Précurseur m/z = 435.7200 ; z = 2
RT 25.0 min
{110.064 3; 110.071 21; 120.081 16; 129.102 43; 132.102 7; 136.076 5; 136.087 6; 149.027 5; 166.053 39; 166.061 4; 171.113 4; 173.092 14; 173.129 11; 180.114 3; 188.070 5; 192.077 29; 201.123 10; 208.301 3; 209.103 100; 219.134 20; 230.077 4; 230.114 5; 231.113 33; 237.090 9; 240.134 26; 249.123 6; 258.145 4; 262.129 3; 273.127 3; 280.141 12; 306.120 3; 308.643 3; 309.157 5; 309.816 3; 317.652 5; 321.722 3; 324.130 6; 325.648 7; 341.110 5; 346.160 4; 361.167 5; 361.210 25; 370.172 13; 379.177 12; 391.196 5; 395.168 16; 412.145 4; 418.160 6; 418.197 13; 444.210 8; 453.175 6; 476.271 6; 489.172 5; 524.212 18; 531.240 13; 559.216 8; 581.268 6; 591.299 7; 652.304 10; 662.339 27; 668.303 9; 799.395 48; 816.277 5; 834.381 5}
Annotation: b2 (209.10) | y7 (799.40) | y6 (662.34) | int(EK-H2O) (240.13) | immonium H (110.07) | y2 (219.13) | b5 (524.21) | b4 (395.17) | b7++ (370.17) | b3 (280.14) | b6 (652.30) | y2-H2O (201.12) | int(ADEK) (444.21) | y5 (591.30) | y1 (132.10) | y4 (476.27) | int(HADE) (453.18) | int(HAD) (324.13) | b7-H2O++ (361.17) | b6-H2O++ (317.65) | y7-H2O++ (391.20) | int(EK) (258.15) | b3-H2O (262.13)
Candidate: AHADEKSL, confident, 99%
Modified residues: none | Mass error: +1.3 ppm | Backbone bonds with an ion: 7 of 7 | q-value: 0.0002 | Protein: DNA-dependent protein kinase catalytic subunit (PRKDC, P78527) | Species: Homo sapiens | Residues whose order the peaks leave open: none

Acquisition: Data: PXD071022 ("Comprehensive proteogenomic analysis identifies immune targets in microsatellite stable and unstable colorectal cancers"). The specimen is from Homo sapiens. Sample details: material: primary tumor tissue (rectum); clinical group: rectum adenocarcinoma; extract: HLA class I peptides (W6/32 immunoprecipitation). Digestion: none; peptides measured without protease treatment. Mass spectrometer used: Orbitrap Ascend.